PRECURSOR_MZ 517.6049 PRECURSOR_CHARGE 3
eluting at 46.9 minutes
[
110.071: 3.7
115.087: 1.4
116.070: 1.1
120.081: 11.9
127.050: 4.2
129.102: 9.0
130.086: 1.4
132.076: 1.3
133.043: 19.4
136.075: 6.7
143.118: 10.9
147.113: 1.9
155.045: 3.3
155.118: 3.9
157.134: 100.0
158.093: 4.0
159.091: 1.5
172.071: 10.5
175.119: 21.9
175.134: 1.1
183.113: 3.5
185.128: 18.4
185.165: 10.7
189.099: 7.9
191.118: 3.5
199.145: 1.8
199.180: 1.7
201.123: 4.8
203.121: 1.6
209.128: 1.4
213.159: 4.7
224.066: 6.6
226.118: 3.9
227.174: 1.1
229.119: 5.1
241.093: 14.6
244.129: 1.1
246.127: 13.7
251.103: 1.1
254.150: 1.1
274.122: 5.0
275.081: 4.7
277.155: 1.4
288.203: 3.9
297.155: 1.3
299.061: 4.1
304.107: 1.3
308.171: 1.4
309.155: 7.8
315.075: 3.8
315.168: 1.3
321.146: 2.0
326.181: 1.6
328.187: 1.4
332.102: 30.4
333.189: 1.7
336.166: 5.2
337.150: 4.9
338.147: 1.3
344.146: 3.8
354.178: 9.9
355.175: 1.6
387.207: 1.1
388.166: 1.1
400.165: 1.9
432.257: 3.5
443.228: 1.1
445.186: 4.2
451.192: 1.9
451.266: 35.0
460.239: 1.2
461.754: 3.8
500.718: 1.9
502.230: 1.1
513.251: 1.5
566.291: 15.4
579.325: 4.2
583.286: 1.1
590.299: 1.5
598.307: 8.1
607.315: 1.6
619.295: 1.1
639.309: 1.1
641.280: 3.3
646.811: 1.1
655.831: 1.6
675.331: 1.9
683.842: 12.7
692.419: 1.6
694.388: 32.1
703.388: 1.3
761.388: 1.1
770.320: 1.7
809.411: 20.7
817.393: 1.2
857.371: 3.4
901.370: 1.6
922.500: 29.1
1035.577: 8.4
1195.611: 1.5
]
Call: ALGNC[Carbamidomethyl]ILDKDYLR
Probability correct: 0.99
Competing matches: none
Mods: carbamidomethylation on C5
Formula: C67H111N19O21S
Precursor mass error: +0.4 ppm
Share of listed intensity explained: 67%
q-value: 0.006
Source protein: DNA repair protein RAD52 homolog (RAD52, P43351)
Location: 161-173
Species: Homo sapiens
Measured neutral mass: 1549.793 Da
Termini: one end was not made by the enzyme
Fragment matches:
133.04: C(cam) immonium
136.08: Y immonium
157.13: a(2)
158.09: y(1)-NH3
172.07: int GN
175.12: y(1)
185.13: b(2)
199.18: int IL-CO
201.12: int LD-CO
227.17: int IL
229.12: int LD
244.13: int DK
246.13: int C[Carbamidomethyl]I-CO
274.12: int C[Carbamidomethyl]I
275.08: int NC[Carbamidomethyl]
277.16: int YL
288.20: y(2)
332.10: int GNC[Carbamidomethyl]
387.21: int C[Carbamidomethyl]IL
388.17: int NC[Carbamidomethyl]I
445.19: int LGNC[Carbamidomethyl]
451.27: y(3)
461.75: y(7)++
502.23: int C[Carbamidomethyl]ILD
566.29: y(4)
598.31: y(9)++
646.81: y(10)-NH3++
675.33: y(11)-NH3++
683.84: y(11)++
694.39: y(5)
809.41: y(6)
922.50: y(7)
1035.58: y(8)
1195.61: y(9)

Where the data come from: Taxon: Homo sapiens. Conditions of this sample: strain: HEK293T; material: cells; treatment: RAD52-FLAG bait; extract: anti-FLAG immunoprecipitation. Proteins were digested with trypsin. Mass spectrometer: Q Exactive. Fragmentation method: HCD.